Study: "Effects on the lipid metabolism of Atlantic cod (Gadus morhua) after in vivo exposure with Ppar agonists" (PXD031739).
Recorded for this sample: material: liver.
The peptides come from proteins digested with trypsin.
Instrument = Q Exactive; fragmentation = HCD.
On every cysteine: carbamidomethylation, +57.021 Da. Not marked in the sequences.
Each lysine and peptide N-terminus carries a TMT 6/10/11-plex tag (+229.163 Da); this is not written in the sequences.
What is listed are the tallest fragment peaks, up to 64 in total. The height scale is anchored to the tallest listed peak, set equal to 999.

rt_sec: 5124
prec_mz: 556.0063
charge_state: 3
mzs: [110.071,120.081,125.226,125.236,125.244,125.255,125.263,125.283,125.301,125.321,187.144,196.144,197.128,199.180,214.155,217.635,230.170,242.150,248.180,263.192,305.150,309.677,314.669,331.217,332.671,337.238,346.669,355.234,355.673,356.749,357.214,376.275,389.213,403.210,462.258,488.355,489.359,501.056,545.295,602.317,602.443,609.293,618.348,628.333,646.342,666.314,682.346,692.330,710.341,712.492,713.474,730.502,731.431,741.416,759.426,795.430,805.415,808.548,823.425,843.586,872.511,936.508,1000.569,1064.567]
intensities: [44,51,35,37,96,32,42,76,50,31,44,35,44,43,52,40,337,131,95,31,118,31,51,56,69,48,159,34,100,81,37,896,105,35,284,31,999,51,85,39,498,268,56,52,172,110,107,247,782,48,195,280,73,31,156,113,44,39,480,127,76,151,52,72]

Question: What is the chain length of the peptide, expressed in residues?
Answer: Residues: 10.

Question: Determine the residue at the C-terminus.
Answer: K = lysine.

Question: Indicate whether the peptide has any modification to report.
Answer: Yes, modified as follows: oxidation on M3.

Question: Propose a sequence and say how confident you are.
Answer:
1. TMM[Oxidation]TLLQLLK (confidence 0.98)

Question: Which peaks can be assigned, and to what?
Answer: 376.275 (y1) | 489.359 (y2) | 602.443 (y3) | 730.502 (y4) | 843.586 (y5) | 331.217 (b1) | 462.258 (b2) | 609.293 (b3) | 710.341 (b4) | 823.425 (b5) | 936.508 (b6) | 1064.567 (b7) | 712.492 (y4-H2O) | 713.474 (y4-NH3) | 545.295 (b3-CH4SO) | 646.342 (b4-CH4SO) | 692.330 (b4-H2O) | 759.426 (b5-CH4SO) | 805.415 (b5-H2O) | 872.511 (b6-CH4SO) | 1000.569 (b7-CH4SO) | 682.346 (a4) | 795.430 (a5) | 214.155 (LQ-CO internal) | 242.150 (LQ internal) | 355.234 (LLQ internal) | 230.170 (tag ion)